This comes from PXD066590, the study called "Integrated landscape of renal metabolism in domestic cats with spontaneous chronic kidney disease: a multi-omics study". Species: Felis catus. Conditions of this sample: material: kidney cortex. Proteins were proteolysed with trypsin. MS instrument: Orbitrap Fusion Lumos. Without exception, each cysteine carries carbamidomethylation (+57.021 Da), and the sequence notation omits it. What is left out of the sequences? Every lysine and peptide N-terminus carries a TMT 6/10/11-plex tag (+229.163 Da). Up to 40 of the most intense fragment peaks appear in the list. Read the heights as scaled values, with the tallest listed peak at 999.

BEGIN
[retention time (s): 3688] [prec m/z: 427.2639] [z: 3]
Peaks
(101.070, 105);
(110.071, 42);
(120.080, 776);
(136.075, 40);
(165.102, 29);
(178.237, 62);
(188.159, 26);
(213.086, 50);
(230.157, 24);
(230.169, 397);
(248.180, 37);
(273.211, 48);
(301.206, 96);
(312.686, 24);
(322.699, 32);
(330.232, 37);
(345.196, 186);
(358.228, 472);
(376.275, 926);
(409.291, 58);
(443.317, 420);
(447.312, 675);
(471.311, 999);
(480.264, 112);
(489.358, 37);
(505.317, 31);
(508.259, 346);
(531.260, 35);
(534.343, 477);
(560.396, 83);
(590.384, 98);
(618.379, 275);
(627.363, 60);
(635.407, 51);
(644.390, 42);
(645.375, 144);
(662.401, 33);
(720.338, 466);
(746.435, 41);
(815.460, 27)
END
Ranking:
  AGIFQSAK (high, 99%)
Modified residues: only the fixed ones | Calculated mass: 1278.7702 Da | Residues whose order the peaks leave open: none
Labelled peaks: imm(Q) = 101.070, imm(F) = 120.080, tag ion = 230.169, a1 = 273.211, b1 = 301.206, y4-H2O²⁺ = 322.699, a2 = 330.232, b2 = 358.228, y1 = 376.275, a3 = 443.317, y2 = 447.312, b3 = 471.311, y3 = 534.343, a4 = 590.384, b4 = 618.379, y4-H2O = 644.390, y4-NH3 = 645.375, y4 = 662.401, b5 = 746.435, b6-H2O = 815.460